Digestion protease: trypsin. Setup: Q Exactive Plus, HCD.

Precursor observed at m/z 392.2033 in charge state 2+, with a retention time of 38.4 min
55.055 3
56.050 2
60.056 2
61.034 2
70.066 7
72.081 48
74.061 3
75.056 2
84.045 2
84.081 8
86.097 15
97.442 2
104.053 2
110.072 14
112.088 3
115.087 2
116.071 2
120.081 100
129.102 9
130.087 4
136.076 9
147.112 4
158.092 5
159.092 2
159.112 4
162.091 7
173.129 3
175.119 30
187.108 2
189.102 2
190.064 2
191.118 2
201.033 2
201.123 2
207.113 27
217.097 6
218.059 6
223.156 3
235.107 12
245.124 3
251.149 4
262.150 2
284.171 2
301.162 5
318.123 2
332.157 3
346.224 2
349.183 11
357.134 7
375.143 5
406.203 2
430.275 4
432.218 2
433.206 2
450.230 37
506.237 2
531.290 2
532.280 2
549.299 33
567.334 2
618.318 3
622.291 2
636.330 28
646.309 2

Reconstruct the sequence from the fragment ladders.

Neutral mass 782.392 Da (precursor m/z 392.2033, 2+).

Take water plus a proton (19.018) as the start and read the y series from the C-terminus:
y1 175.119: +156.101 = R
y2 262.150: +87.031 = S
y3 349.183: +87.033 = S
y4 450.230: +101.047 = T
y5 549.299: +99.069 = V
y6 636.330: +87.031 = S
MH+ - last y ion: 147.07 = F

Result: FSVTSSR, 782.392 Da (calculated).

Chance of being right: 99%
Matched peaks: imm(F) = 120.081, imm(V) = 72.081, y4 = 450.230, y5 = 549.299, y1 = 175.119, y6 = 636.330, a2 = 207.113, b2 = 235.107, y3 = 349.183, b2-H2O = 217.097, y1-NH3 = 158.092, SV-CO internal = 159.112, y6-H2O = 618.318, imm(R-NH3) = 112.088, y2-NH3 = 245.124, y3-NH3 = 332.157, imm(T) = 74.061, VT-CO internal = 173.129, VT internal = 201.123, y4-NH3 = 433.206, SV internal = 187.108, y4-H2O = 432.218, y5-H2O = 531.290, y2 = 262.150